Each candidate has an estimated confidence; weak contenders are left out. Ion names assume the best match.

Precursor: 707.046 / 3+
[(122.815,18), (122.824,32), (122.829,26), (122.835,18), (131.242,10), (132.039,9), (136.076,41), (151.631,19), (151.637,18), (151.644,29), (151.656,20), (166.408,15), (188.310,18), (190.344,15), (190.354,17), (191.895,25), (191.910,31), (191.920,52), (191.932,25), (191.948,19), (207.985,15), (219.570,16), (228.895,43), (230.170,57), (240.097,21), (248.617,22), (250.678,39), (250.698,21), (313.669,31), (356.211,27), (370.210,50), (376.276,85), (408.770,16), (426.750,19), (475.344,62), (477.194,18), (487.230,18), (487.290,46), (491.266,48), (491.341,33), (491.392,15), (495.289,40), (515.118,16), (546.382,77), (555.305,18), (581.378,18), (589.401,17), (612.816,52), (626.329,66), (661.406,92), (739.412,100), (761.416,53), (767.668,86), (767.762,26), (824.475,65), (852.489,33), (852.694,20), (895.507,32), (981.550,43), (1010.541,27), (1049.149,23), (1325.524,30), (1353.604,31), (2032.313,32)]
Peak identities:
  376.276 y1 +K[+229.1629]
  475.344 y2 +V
  546.382 y3 +A
  661.406 y4 +D
  824.475 y5 +Y
  895.507 y6 +A
  1010.541 y7 +D
  495.289 b3 +[+229.1629]-HGA
  626.329 b4 +M
  313.669 b4²⁺
  739.412 b5 +L
  370.210 b5²⁺
  852.489 b6 +L
  426.750 b6²⁺
  981.550 b7 +E
  491.266 b7²⁺
  555.305 b8²⁺ +Q
  612.816 b9²⁺ +D
  136.076 Imm-Y
  230.170 tag ion
Potential peptides: {"[+229.1629]-HGAMLLEQDAYDAVK[+229.1629]": 0.99}
Chemical formula: C88[13C]8H153N21[15N]2O28S
Bonds covered: 12 of 14

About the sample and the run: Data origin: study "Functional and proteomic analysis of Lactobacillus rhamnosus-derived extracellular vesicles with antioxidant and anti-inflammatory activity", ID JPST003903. Species: Lacticaseibacillus rhamnosus. Recorded for this sample: strain: BS-Pro-8 (KCTC 15876BP); material: bacterial vesicles (extracellular vesicles and cell-derived vesicles, pooled); method: TMT 6-plex, nano-LC C18, Orbitrap Exploris 480; tmt channels: extracellular vesicles and cell-derived vesicles. Enzymatic digestion was performed using trypsin. Fragmented using HCD.